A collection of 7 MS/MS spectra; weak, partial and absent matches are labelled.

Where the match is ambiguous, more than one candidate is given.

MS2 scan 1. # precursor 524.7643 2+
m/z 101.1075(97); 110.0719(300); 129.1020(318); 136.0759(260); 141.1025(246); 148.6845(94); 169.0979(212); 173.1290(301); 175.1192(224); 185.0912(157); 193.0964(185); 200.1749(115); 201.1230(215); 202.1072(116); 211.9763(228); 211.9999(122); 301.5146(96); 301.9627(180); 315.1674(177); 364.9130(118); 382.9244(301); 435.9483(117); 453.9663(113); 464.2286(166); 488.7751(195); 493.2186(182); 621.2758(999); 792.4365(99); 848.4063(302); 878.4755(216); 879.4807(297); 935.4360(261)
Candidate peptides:
#1 LSGGLGAGSC[+71.0371]R	0.90
What each peak is:
173.1290	a2
175.1192	y1
201.1230	b2
315.1674	b4
493.2186	y4
621.2758	y6
848.4063	y9
935.4360	y10

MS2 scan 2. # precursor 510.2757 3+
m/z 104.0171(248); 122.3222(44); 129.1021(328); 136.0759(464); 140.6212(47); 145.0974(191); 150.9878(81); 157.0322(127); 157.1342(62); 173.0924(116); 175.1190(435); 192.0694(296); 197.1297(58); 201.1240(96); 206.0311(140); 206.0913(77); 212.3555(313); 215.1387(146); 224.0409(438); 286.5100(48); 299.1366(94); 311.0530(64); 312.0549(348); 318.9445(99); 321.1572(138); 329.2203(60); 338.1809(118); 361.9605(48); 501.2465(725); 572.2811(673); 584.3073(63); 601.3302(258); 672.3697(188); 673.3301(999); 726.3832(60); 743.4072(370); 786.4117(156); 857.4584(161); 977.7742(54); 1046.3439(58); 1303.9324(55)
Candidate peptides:
#1 KTVTNGAALTAYYR	0.99
What each peak is:
136.0759	imm. Y
145.0974	internal-TA-CO
173.0924	internal-TA
175.1190	y1
197.1297	internal-LT-H2O
201.1240	internal-TV
215.1387	internal-LT
321.1572	y2-NH3
329.2203	b3
338.1809	y2
501.2465	y3
572.2811	y4
584.3073	b6-NH3
601.3302	b6
672.3697	b7
673.3301	y5
726.3832	b8-NH3
743.4072	b8
786.4117	y6
857.4584	y7

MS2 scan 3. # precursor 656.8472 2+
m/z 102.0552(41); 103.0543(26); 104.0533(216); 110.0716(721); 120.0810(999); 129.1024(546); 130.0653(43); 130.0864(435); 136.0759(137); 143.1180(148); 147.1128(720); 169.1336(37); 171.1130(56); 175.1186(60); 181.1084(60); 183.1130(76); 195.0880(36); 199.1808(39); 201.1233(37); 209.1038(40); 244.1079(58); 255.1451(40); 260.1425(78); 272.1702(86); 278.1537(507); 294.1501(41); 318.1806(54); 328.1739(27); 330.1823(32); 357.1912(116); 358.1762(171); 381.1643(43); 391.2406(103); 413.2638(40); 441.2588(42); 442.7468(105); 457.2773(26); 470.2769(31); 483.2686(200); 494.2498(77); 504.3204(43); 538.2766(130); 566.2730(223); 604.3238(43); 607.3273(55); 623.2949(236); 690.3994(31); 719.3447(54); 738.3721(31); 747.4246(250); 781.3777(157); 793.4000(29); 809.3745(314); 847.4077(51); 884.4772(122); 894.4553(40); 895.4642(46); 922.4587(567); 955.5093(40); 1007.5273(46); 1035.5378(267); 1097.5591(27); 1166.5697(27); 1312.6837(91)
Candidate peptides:
#1 (pyro)-QVFAHGWLLMK	0.99
What each peak is:
104.0533	imm. M
110.0716	imm. H
120.0810	imm. F
129.1024	y1-H2O
130.0864	y1-NH3
147.1128	y1
181.1084	internal-AH-CO
183.1130	a2
195.0880	internal-HG
209.1038	internal-AH
244.1079	internal-GW
260.1425	y2-H2O
278.1537	y2
318.1806	internal-VFA
330.1823	a3
357.1912	internal-GWL
358.1762	b3
381.1643	internal-HGW
391.2406	y3
442.7468	y7^2
470.2769	internal-GWLL
494.2498	internal-HGWL
504.3204	y4
538.2766	a5
566.2730	b5
623.2949	b6
690.3994	y5
747.4246	y6
781.3777	a7
809.3745	b7
884.4772	y7
922.4587	b8
955.5093	y8
1035.5378	b9
1166.5697	b10
1312.6837	precursor

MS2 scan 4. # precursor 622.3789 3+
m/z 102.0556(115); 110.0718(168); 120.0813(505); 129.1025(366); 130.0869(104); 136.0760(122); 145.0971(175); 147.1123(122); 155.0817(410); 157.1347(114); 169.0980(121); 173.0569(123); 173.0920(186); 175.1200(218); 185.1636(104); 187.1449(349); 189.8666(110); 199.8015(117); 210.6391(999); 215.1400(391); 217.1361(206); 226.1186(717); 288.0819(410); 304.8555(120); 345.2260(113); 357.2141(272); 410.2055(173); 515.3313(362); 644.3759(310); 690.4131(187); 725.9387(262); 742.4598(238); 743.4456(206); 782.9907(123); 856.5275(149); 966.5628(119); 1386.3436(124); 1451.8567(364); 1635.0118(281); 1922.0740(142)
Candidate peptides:
#1 TLIPDITQKILVNQLR	0.60
#2 anything else	0.40
What each peak is:
175.1200	y1
187.1449	a2
215.1400	b2
742.4598	y6

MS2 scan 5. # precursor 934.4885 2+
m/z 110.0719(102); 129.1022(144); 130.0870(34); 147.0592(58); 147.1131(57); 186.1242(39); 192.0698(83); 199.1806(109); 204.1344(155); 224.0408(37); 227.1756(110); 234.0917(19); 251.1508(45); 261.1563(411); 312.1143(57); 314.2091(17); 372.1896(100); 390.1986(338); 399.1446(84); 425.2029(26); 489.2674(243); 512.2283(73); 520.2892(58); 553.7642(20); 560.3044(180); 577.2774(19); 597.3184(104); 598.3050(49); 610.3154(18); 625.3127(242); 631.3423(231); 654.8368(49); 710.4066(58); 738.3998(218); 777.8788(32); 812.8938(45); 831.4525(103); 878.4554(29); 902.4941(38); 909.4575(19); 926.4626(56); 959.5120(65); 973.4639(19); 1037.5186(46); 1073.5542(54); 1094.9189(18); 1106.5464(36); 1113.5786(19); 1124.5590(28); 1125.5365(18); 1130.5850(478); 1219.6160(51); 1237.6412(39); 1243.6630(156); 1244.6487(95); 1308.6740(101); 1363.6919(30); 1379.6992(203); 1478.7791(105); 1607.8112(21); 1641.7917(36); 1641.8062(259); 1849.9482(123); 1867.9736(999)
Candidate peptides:
#1 LISC[+71.0371]HLGNGASIAAVEGGK	0.90
What each peak is:
110.0719	imm. H
129.1022	y1-H2O
130.0870	y1-NH3
147.1131	y1
186.1242	y2-H2O
199.1806	a2
204.1344	y2
227.1756	b2
251.1508	internal-HL
261.1563	y3
312.1143	internal-C[+71.0371]H
314.2091	b3
372.1896	y4-H2O
390.1986	y4
399.1446	internal-SC[+71.0371]H
489.2674	y5
512.2283	internal-ISC[+71.0371]H
560.3044	y6
597.3184	a5
610.3154	b12-H2O^2
625.3127	b5
631.3423	y7
654.8368	b13^2
710.4066	a6
738.3998	b6
777.8788	y16^2
812.8938	y17-NH3^2
831.4525	y9
902.4941	y10
909.4575	b8
959.5120	y11
1037.5186	b10
1073.5542	y12
1106.5464	b11-H2O
1124.5590	b11
1130.5850	y13
1219.6160	b12-H2O
1237.6412	b12
1243.6630	y14
1308.6740	b13
1363.6919	y15-NH3
1379.6992	b14
1478.7791	b15
1607.8112	b16
1641.8062	y17
1867.9736	precursor

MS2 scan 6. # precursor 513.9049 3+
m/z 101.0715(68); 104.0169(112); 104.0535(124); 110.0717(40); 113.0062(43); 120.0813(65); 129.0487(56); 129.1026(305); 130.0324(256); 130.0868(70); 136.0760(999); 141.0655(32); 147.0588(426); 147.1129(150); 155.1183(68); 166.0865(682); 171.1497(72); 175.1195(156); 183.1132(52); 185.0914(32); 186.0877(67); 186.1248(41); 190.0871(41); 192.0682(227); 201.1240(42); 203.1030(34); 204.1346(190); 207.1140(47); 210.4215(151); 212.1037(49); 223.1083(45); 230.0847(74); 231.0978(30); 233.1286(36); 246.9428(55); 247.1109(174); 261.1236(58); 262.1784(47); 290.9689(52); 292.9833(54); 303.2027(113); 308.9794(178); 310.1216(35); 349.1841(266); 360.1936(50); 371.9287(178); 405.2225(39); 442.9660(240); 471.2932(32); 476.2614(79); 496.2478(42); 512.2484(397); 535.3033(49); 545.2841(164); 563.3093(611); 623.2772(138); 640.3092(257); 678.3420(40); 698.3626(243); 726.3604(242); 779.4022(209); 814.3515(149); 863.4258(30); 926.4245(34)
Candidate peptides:
#1 RFTASYC[+71.0371]QYSSR	0.90
What each peak is:
101.0715	imm. Q
120.0813	imm. F
136.0760	imm. Y
175.1195	y1
349.1841	y3
405.2225	b3
476.2614	b4
512.2484	y4
545.2841	b5-H2O
623.2772	y5-NH3
640.3092	y5
698.3626	a6
726.3604	b6
814.3515	y6

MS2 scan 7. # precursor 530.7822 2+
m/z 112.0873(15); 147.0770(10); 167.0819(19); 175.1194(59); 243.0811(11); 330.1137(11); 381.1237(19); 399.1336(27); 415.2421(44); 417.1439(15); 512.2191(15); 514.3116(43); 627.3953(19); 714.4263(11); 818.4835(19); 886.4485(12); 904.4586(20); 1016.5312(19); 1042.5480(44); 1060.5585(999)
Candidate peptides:
#1 (pyro)-QMSSLVTRR	0.99
What each peak is:
112.0873	imm. R-NH3
175.1194	y1
243.0811	b2
330.1137	b3
399.1336	b4-H2O
415.2421	y3-NH3
417.1439	b4
512.2191	b5-H2O
514.3116	y4-NH3
627.3953	y5-NH3
714.4263	y6-NH3
818.4835	y7
886.4485	b8
1060.5585	precursor

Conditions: The sample analysed here came from Bacillus subtilis subsp. subtilis str. 168. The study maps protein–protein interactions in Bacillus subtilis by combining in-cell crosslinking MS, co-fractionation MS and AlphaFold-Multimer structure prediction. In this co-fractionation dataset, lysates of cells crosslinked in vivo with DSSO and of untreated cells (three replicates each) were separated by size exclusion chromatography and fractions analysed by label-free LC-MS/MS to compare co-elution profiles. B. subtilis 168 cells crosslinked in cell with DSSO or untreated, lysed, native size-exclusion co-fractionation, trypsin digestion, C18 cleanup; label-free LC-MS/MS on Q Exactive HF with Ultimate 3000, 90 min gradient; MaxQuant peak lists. The enzyme used for digestion was trypsin.